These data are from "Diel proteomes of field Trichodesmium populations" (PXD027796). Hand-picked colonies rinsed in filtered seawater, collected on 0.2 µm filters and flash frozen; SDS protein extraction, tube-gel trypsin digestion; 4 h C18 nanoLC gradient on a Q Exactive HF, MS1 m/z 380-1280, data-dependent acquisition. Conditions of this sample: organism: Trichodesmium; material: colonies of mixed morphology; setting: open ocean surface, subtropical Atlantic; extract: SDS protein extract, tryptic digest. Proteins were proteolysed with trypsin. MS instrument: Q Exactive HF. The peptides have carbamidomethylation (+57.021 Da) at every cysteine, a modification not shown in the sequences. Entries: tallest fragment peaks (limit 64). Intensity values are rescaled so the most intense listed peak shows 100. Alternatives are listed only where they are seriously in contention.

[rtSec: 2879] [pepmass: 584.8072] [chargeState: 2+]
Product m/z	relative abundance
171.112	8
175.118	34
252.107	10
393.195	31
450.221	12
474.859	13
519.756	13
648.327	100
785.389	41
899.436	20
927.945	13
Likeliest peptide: IGVNHGSLSER
Match probability: 99%
Molecular formula: C48H81N17O17 | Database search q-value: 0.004 | Precursor neutral mass: 1167.600 Da
Assigned peaks: 171.112 is b2, 175.118 is y1, 252.107 is int(NH), 393.195 is y7++, 450.221 is y8++, 519.756 is y10-NH3++, 648.327 is y6, 785.389 is y7, 899.436 is y8